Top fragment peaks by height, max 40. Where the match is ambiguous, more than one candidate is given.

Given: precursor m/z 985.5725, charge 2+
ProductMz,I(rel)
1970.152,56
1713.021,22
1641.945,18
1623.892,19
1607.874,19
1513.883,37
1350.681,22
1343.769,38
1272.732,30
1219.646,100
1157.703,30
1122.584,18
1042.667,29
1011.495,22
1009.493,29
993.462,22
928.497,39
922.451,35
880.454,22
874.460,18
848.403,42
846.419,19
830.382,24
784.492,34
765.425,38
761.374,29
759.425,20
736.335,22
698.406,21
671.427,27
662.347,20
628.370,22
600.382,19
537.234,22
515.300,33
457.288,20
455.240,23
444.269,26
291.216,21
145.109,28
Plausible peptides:
1. [+144.1021]-LAQGLADDLLGTIVLASR	90%
PTMs: an iTRAQ 4-plex tag on the N-terminus; Molecular formula: C84[13C]3H152N23[15N]O27; Precursor error: -1.3 ppm; Bonds covered: 6 of 17; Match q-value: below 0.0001; Protein: Coenzyme A biosynthesis bifunctional protein CoaBC (coaBC, A0A2W1KJJ4); Organism: Acidithiobacillus ferrooxidans; Precursor neutral mass: 1969.130 Da
Peak assignments: 1042.667: y10; 1157.703: y11 +D; 1272.732: y12 +D; 1343.769: y13 +A; 1513.883: y15 +GL; 1641.945: y16 +Q; 457.288: b3 +[+144.1021]-LAQ; 928.497: b8; 1970.152: p; 145.109: cleaved tag

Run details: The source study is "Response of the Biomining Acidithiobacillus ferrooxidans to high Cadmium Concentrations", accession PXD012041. The analysed material came from Acidithiobacillus ferrooxidans ATCC 53993. enzyme=trypsin. Measurements were performed with TripleTOF 5600 as the instrument.